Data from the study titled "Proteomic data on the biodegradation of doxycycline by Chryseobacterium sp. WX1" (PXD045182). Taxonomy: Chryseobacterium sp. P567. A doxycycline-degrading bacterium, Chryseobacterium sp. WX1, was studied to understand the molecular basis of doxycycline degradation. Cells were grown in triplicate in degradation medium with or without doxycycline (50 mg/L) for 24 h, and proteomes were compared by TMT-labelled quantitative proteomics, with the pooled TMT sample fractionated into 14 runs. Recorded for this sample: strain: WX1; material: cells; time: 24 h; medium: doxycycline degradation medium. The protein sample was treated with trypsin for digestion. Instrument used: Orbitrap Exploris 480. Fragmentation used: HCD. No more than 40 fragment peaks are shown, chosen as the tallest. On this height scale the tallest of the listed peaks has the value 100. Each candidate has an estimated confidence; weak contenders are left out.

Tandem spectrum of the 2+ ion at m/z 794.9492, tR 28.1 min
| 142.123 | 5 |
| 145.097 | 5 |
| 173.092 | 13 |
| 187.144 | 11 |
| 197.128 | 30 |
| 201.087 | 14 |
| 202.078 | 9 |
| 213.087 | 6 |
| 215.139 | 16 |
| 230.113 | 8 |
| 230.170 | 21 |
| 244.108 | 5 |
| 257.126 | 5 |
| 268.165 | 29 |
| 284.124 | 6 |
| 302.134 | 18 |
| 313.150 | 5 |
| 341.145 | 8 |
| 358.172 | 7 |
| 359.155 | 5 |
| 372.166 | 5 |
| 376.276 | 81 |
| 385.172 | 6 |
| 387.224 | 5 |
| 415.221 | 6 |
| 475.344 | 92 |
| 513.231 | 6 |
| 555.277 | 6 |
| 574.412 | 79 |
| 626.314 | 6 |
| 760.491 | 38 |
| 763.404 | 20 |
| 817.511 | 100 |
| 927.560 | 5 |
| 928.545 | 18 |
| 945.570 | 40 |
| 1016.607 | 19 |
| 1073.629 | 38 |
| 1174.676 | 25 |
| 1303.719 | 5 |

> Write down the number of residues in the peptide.
The peptide is 13 residues long.

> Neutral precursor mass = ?
1587.884 Da = 2 × (m/z − 1.00728).

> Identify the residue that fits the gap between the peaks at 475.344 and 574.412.
The gap comes to 99.068. The residue that fits is valine (V), residue mass 99.068.

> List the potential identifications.
  LTAETGAQGWVVK(tmt), near certain

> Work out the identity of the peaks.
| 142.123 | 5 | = n/a
| 145.097 | 5 | = internal TA-CO
| 173.092 | 13 | = internal TA
| 187.144 | 11 | = a2
| 197.128 | 30 | = b2-H2O
| 201.087 | 14 | = internal AE
| 202.078 | 9 | = n/a
| 213.087 | 6 | = n/a
| 215.139 | 16 | = b2
| 230.113 | 8 | = internal TGA
| 230.170 | 21 | = whole tag
| 244.108 | 5 | = internal GW
| 257.126 | 5 | = internal GAQ
| 268.165 | 29 | = b3-H2O
| 284.124 | 6 | = internal TAE-H2O
| 302.134 | 18 | = internal TAE
| 313.150 | 5 | = n/a
| 341.145 | 8 | = n/a
| 358.172 | 7 | = internal TGAQ
| 359.155 | 5 | = internal AETG
| 372.166 | 5 | = internal QGW
| 376.276 | 81 | = y1
| 385.172 | 6 | = n/a
| 387.224 | 5 | = a4
| 415.221 | 6 | = b4
| 475.344 | 92 | = y2
| 513.231 | 6 | = n/a
| 555.277 | 6 | = b6-H2O
| 574.412 | 79 | = y3
| 626.314 | 6 | = b7-H2O
| 760.491 | 38 | = y4
| 763.404 | 20 | = n/a
| 817.511 | 100 | = y5
| 927.560 | 5 | = n/a
| 928.545 | 18 | = y6-NH3
| 945.570 | 40 | = y6
| 1016.607 | 19 | = y7
| 1073.629 | 38 | = y8
| 1174.676 | 25 | = y9
| 1303.719 | 5 | = y10

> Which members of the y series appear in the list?
y1, y2, y3, y4, y5, y6, y7, y8, y9 and y10.

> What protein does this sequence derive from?
Succinate--CoA ligase [ADP-forming] subunit beta (sucC, A0A1N7LNW0, Chryseobacterium gambrini), residues 38 to 50; number of other genes with the same peptide: 1.

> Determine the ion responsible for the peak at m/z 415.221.
At m/z 415.221: b4, corresponding to the first 4 residues (LTAE), charge 1+.